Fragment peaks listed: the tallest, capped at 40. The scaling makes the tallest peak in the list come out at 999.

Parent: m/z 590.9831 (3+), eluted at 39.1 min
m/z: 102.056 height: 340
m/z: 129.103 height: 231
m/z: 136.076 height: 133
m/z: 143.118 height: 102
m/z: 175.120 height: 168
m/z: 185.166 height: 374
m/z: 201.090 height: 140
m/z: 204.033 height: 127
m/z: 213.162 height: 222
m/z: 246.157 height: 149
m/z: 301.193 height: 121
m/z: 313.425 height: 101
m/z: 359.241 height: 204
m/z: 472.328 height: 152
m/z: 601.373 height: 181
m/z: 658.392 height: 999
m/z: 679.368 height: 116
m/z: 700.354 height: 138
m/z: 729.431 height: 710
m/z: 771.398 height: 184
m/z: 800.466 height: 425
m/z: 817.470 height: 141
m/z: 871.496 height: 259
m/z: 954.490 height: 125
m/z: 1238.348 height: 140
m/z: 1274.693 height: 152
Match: LVSAAEEAEAAAGEILAR (99%)
Molecular formula: C75H127N21O28
Error: +6.5 ppm
Bonds covered: 12 of 17
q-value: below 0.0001
Protein match: Succinate-CoA ligase (ADP-forming) (DEACI_2821, A0A8S0X6C8)
Protein's organism: Acididesulfobacillus acetoxydans
Order not fixed by the main ion series: L1-V2, S3-E7
Ions assigned:
102.056	E immonium
175.120	y1
185.166	a2
201.090	internal AE
213.162	b2
246.157	y2
301.193	y5(2+)
359.241	y3
472.328	y4
601.373	y5
658.392	y6
700.354	b7
729.431	y7
771.398	b8
800.466	y8
871.496	y9

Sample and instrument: The sample analysed here came from Acididesulfobacillus acetoxydans. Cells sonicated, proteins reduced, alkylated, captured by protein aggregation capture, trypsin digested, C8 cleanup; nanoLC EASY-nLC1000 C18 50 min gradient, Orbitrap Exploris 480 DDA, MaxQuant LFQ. Sample conditions: strain: DSM 29876; material: cells; medium: anoxic basal medium with glycerol and yeast extract; time: mid-exponential phase; treatment: nitrate as electron acceptor (20 mM nitrate). The digesting enzyme was trypsin. The instrument in this experiment was Orbitrap Exploris 480; ions were fragmented by HCD.